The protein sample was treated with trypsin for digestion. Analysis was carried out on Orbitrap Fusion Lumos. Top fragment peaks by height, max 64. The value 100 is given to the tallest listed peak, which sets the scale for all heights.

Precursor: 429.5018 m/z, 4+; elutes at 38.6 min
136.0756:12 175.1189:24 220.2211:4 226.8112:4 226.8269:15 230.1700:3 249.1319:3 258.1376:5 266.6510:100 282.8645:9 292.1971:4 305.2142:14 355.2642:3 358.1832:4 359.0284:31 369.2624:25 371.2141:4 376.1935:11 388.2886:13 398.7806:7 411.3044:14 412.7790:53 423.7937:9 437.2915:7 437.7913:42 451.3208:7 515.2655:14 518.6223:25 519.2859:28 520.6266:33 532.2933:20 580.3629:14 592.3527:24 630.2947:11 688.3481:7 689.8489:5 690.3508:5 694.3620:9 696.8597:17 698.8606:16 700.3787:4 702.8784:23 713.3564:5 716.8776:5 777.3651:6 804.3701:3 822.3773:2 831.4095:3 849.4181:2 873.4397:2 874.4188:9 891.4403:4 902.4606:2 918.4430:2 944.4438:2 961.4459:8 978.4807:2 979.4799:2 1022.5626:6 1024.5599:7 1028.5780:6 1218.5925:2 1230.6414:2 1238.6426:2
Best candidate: (tmtpro)-K(tmtpro)SPFDSGGRR [90%]
Mods: a TMTpro tag on the N-terminus and a TMTpro tag on K1; Molecular formula: C62[13C]14H125N19[15N]4O21; Theoretical neutral mass: 1713.9771 Da; Precursor mass error: +0.6 ppm; Intensity explained: 43%; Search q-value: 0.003; Residues whose order the peaks leave open: P3-D5, S6-R9
Peak annotations: 175.1189: y1, 258.1376: y5-NH3^2, 266.6510: y5^2, 305.2142: whole tag, 358.1832: internal SGGR, 369.2624: b1^2, 371.2141: y3-NH3, 412.7790: b2^2, 515.2655: y5-NH3, 532.2933: y5, 592.3527: b5^2, 630.2947: y6-NH3, 777.3651: y7-NH3, 873.4397: y8-H2O, 874.4188: y8-NH3, 891.4403: y8, 961.4459: y9-NH3, 978.4807: y9, 979.4799: y9 13C